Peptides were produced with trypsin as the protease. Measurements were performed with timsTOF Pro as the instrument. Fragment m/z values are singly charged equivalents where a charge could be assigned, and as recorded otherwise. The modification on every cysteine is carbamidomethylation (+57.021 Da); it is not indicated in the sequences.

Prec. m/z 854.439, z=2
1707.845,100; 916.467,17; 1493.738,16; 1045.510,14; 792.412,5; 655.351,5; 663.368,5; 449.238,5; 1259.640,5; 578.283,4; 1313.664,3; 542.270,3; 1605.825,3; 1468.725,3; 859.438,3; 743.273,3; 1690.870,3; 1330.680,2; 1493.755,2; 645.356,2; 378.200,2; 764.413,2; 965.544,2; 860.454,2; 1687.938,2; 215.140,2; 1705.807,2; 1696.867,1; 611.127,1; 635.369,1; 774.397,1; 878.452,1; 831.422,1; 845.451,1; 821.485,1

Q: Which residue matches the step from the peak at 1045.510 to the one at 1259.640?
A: The match is lysine (K) with hydroxyisobutyrylation: gap 214.130, residue mass 214.132.

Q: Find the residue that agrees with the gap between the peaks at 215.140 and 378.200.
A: The step is 163.060; tyrosine (Y) has residue mass 163.063 and matches it.

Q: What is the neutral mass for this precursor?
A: 1706.863 Da, the result of (m/z minus 1.00728) times 2.

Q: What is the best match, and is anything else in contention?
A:
- TIYAK[hydroxyisobutyryl]EGGFLGFYR | 0.90

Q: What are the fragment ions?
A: 215.140 = b2, 378.200 = b3, 449.238 = b4, 542.270 = y4, 578.283 = internal YAK[hydroxyisobutyryl]E, 645.356 = b5-H2O, 655.351 = y5, 663.368 = b5, 764.413 = a6, 774.397 = b6-H2O, 792.412 = b6, 831.422 = b7-H2O, 859.438 = y7, 916.467 = y8, 1045.510 = y9, 1259.640 = y10, 1313.664 = y11-NH3, 1330.680 = y11, 1493.738 = y12

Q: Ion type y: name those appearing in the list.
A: y4, y5, y7, y8, y9, y10, y11 and y12.

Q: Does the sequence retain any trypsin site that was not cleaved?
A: None present.